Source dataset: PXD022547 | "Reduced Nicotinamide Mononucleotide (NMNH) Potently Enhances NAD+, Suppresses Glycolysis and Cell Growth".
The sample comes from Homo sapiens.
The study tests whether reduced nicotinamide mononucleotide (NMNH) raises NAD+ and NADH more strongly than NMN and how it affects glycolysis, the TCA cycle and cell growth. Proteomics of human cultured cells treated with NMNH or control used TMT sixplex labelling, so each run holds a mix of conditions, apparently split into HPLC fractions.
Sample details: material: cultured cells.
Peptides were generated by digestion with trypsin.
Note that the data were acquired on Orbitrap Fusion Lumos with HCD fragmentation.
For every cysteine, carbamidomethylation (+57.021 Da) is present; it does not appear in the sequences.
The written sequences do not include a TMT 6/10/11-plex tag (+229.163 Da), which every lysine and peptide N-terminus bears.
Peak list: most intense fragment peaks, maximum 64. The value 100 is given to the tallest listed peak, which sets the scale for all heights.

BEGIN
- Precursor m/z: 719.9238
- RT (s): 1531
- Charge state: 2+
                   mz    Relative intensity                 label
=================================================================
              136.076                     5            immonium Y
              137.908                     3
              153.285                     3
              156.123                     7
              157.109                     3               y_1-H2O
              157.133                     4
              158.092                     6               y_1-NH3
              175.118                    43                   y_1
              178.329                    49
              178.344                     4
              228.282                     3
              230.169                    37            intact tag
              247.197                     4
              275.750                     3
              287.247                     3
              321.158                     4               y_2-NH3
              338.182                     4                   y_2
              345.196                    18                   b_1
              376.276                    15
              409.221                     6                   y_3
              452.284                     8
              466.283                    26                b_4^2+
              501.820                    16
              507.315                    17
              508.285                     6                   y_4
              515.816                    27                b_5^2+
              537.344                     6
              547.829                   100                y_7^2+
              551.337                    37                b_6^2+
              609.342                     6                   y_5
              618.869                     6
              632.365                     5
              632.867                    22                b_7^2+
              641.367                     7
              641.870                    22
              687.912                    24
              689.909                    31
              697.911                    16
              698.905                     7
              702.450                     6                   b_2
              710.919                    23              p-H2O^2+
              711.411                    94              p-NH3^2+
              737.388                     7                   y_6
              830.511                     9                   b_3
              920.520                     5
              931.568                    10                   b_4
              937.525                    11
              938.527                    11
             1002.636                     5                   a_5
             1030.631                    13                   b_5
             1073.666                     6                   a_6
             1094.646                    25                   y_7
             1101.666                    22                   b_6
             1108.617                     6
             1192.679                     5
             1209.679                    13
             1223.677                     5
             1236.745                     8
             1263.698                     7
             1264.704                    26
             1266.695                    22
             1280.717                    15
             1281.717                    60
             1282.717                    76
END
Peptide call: DKQTVAYR
Match probability: 99%
Modifications: only the fixed ones; Formula: C58[13C]8H109N15[15N]2O18; Calculated monoisotopic mass: 1437.8346 Da; Order not fixed by the main ion series: none